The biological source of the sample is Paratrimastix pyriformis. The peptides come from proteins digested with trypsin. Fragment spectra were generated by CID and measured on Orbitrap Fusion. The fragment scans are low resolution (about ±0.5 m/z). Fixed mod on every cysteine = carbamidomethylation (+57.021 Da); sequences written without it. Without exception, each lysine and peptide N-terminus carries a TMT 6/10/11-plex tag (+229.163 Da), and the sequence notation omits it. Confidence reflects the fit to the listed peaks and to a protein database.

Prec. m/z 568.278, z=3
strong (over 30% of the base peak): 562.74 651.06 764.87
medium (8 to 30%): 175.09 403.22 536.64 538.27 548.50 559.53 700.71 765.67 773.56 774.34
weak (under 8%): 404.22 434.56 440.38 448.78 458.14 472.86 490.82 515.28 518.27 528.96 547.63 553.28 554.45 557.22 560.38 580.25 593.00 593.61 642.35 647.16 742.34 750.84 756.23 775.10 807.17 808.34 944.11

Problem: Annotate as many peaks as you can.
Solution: y1 +R (175.09) | y3 +VE (403.22) | y4 +D (518.27) | y5 +E (647.16) | y6 +C (807.17) | y7++ +H (472.86) | b2 +ER (515.28) | b6++ (528.96) | b8++ +ED (651.06) | b9++ +V (700.71) | b10++ +E (764.87) | b4-NH3 (742.34)

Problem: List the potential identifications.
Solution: ERPFHCEDVER
Probability correct: 99%

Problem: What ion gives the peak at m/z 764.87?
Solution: The peak at m/z 764.87 comes from b10++, that is, the first 10 residues (ERPFHCEDVE), charge 2+.

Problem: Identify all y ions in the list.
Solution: y1, y3, y4, y5, y6 and y7.

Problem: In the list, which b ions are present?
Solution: b2, b6, b8, b9 and b10.